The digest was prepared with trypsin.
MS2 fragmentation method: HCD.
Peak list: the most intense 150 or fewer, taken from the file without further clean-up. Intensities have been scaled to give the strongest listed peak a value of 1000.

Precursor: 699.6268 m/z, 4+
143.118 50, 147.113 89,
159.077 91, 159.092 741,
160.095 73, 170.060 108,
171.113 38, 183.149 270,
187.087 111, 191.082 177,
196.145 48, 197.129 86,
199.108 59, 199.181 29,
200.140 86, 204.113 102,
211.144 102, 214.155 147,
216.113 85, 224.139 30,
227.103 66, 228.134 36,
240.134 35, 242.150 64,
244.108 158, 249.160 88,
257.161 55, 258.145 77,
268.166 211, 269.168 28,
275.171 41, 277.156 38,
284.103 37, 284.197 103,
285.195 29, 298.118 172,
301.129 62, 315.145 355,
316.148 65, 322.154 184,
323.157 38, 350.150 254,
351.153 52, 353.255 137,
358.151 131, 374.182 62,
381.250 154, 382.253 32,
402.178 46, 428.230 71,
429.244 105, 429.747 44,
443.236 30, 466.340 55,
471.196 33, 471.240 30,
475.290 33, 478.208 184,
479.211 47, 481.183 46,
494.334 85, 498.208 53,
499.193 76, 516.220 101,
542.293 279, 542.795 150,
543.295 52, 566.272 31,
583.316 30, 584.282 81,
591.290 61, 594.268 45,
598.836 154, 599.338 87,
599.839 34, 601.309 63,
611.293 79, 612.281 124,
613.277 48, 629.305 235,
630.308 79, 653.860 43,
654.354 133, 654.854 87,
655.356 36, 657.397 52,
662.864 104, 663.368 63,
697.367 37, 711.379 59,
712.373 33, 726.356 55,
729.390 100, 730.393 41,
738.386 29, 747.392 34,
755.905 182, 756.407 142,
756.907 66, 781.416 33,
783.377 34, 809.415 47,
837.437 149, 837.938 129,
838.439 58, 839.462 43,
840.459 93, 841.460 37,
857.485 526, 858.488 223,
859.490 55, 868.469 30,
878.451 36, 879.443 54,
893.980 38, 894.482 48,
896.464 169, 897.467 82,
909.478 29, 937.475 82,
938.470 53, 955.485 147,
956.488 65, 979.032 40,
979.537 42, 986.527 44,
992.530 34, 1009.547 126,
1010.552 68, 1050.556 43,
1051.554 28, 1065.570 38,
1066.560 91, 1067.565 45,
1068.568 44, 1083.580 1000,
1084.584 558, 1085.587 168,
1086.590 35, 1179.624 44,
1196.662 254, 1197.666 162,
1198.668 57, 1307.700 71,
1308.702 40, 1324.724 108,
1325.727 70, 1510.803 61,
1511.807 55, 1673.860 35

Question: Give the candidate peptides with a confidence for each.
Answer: SAGWNIPIGLLYWQLPEPRESLQK (confidence 0.99)

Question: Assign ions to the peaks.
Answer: 1083.580: y9, 159.092: W immonium, 1084.584: y9 isotope, 857.485: y7, 315.145: WQ internal, 542.293: y9 2+, 183.149: IP-CO internal, 350.150: YW internal, 1196.662: y10, 629.305: b6, 858.488: y7 isotope, 268.166: PIG internal, 478.208: YWQ internal, 322.154: YW-CO internal, 755.905: y12 2+, 896.464: b9, 1085.587: y9 2nd isotope, 1197.666: y10 isotope, 244.108: GW internal, 381.250: IPIG internal, 598.836: y10 2+, 542.795: y9 2+ isotope, 837.437: y13 2+, 214.155: QL-CO internal, 756.407: y12 2+ isotope, 654.354: y11-NH3 2+, 358.151: GWN internal, 837.938: y13 2+ isotope, 1009.547: b10, 612.281: b6-NH3, 1324.724: y11, 429.244: y7 2+, 662.864: y11 2+, 284.197: IGL internal, 211.144: IP internal, 516.220: b5, 840.459: y7-NH3, 159.077: b2, 1066.560: y9-NH3, 147.113: y1, 249.160: LY-CO internal, 599.338: y10 2+ isotope, 654.854: y11-NH3 2+ isotope, 200.140: NI-CO internal, 216.113: GW-CO internal, 494.334: PIGLL internal, 897.467: b9 isotope, 611.293: b6-H2O, 630.308: b6 isotope, 258.145: y2-NH3, 499.193: b5-NH3, 160.095: W immonium isotope, 428.230: WQL internal, 1307.700: y11-NH3, 1325.727: y11 isotope, 1010.552: b10 isotope, 227.103: PE internal, 756.907: y12 2+ 2nd isotope, 316.148: WQ internal isotope, 242.150: QL internal, 601.309: a6, 663.368: y11 2+ isotope, 374.182: a4, 301.129: WN internal, 1510.803: y12, 591.290: LYWQ internal, 199.108: PE-CO internal, 711.379: PRESLQ internal, 838.439: y13 2+ 2nd isotope, 1198.668: y10 2nd isotope, 257.161: y2-H2O, 726.356: b7, 859.490: y7 2nd isotope, 1511.807: y12 isotope, 879.443: b9-NH3, 498.208: b5-H2O, 657.397: PIGLLY internal, 351.153: YW internal isotope, 543.295: y9 2+ 2nd isotope, 143.118: IG-CO internal, 894.482: y14 2+ isotope, 479.211: YWQ internal isotope, 402.178: b4, 1067.565: y9-NH3 isotope, 986.527: y8, 429.747: y7 2+ isotope, 1068.568: y9-NH3 2nd isotope, 653.860: y11-H2O 2+, 979.537: y16 2+ isotope, 275.171: y2, 979.032: y16 2+, 1308.702: y11-NH3 isotope, 323.157: YW-CO internal isotope, 1065.570: y9-H2O, 893.980: y14 2+, 171.113: IG internal, 277.156: LY internal, 841.460: y7-NH3 isotope, 655.356: y11-NH3 2+ 2nd isotope, 878.451: b9-H2O, 228.134: NI internal, 1086.590: y9 3rd isotope, 1673.860: y13, 747.392: y12-NH3 2+, 992.530: b10-NH3, 599.839: y10 2+ 2nd isotope, 475.290: y4, 382.253: IPIG internal isotope, 583.316: PRESL internal, 868.469: a9, 269.168: PIG internal isotope

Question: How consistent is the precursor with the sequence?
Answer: The theoretical value, m/z 699.6274, yields a relative error of -0.9 ppm.

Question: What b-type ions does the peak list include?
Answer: b2, b4, b5, b6, b7, b9 and b10.

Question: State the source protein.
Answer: Serotransferrin (TF, P27425), residues 141 to 164; number of other genes with the same peptide: 1.

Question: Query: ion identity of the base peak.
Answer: Ion: y9. m/z: 1083.580. Corresponds to the last 9 residues (PEPRESLQK), charge 1+.